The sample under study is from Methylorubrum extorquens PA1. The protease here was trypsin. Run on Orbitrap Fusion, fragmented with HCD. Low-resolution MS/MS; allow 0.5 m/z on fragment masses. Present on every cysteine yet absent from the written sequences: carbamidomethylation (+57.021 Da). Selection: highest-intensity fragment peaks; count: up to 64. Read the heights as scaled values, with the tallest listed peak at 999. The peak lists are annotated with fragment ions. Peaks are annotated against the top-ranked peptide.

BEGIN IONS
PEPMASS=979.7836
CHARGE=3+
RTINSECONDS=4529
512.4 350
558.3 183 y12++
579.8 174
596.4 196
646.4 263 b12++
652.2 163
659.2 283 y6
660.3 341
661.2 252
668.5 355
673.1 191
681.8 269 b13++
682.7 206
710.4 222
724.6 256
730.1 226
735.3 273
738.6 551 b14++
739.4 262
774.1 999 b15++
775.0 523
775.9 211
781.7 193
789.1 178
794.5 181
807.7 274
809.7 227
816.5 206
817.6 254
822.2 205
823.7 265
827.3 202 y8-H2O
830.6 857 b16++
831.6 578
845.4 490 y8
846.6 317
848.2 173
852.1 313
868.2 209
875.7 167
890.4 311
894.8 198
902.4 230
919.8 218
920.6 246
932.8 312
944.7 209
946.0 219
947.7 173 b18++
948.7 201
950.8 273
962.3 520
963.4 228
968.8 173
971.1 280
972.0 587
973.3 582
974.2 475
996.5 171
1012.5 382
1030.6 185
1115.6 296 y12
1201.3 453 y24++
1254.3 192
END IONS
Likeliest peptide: [+43.0058]-GAVEHMNADHADALALYAAGAGEPGSGWR
Confidence in the match: 0.35